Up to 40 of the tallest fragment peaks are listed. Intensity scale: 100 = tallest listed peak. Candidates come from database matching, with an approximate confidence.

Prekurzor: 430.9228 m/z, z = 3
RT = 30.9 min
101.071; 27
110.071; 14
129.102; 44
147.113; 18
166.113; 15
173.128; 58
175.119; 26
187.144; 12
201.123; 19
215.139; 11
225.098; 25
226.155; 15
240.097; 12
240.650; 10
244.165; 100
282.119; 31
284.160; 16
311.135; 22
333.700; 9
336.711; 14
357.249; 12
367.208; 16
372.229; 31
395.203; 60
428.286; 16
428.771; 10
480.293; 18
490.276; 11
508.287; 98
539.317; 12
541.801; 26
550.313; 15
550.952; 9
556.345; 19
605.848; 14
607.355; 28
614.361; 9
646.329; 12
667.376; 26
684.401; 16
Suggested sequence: SHGLLVQQALPK [high]
Mods: none
Chemical formula: C58H99N17O16
Monoisotopic mass: 1289.7456 Da
Matched intensity: 63%
Bonds covered: 10 of 11
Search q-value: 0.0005
Observed mass: 1289.747 Da
Residues the ladder does not order: S1-H2
Peak annotations:
101.071	immonium Q
110.071	immonium H
129.102	y1-H2O
147.113	y1
225.098	b2
226.155	y2-H2O
244.165	y2
282.119	b3
357.249	y3
367.208	a4
395.203	b4
428.286	y4
480.293	a5
490.276	b5-H2O
508.287	b5
539.317	y5-NH3
556.345	y5
607.355	b6
667.376	y6-NH3
684.401	y6

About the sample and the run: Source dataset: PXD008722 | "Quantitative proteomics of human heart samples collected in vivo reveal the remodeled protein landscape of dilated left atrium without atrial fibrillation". Species sampled: Homo sapiens. Cleaved with trypsin. Acquisition details: instrument Q Exactive, fragmentation HCD.